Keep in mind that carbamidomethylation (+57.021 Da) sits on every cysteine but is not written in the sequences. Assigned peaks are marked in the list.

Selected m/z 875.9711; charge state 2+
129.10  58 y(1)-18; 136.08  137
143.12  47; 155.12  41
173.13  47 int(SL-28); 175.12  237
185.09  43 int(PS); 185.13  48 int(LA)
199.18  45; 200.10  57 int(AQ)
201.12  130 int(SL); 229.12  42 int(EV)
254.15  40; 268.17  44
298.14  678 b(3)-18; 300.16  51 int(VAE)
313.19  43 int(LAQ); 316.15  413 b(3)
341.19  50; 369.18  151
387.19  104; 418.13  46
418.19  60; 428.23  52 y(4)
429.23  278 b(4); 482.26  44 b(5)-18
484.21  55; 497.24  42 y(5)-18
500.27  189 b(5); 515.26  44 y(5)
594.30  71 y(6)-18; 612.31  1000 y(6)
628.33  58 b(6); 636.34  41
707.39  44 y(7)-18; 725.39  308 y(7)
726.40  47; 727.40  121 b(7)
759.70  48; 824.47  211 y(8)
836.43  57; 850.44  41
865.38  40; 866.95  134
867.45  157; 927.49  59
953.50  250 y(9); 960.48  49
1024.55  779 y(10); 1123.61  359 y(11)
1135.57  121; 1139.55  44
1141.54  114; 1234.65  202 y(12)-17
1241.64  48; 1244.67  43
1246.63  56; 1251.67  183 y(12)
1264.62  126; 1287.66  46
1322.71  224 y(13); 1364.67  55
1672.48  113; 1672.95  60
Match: DSLLAQVAEVLPSSGHK
Confidence: firm, 99%
Other contenders: none in contention
Molecular formula: C76H127N21O26
Matched intensity: 70%
Cleavages seen: 11 of 16
Observed mass: 1749.928 Da
Order taken from the database: D1-L3, S14-K17

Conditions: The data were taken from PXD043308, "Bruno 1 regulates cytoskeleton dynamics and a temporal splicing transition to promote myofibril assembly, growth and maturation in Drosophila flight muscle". Sample species: Drosophila melanogaster. Conditions of this sample: material: flight muscle. The digesting enzyme was trypsin. Tandem mass spectra were obtained on Q Exactive HF by means of HCD fragmentation.